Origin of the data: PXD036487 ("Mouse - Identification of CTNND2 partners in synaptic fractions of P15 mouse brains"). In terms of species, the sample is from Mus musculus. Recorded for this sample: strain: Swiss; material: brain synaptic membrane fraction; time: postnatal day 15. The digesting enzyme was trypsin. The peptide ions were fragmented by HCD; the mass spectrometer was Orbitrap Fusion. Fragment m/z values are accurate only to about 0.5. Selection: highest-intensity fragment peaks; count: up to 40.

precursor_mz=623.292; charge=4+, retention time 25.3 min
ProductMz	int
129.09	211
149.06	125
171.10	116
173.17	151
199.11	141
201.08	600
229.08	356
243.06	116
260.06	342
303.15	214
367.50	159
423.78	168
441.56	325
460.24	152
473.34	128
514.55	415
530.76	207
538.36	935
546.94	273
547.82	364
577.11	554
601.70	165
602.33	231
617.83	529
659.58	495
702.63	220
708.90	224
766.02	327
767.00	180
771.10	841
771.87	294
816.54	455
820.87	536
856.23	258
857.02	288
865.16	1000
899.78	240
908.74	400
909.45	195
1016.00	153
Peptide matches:
* MQAESQSPTNVDLEDKEREQR, secure, 99%
Modifications: none
Bond coverage: 10 of 20
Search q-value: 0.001
Protein: 182 kDa tankyrase-1-binding protein (Tnks1bp1, P58871)
Position in protein: 1057-1077
Precursor neutral mass: 2489.139 Da
Order not fixed by the main ion series: M1-Q2, A3-E4, T9-N10, L13-E19, Q20-R21
What each peak is:
b2-NH3	243.06
b2	260.06
y2	303.15
b4	460.24
b5	546.94
y14+++	577.11
y9++	601.70
y10++	659.58
y11++	708.90
y12++ or b14++	766.02
y13++	816.54
y14++	865.16
y15++	908.74
y17++	1016.00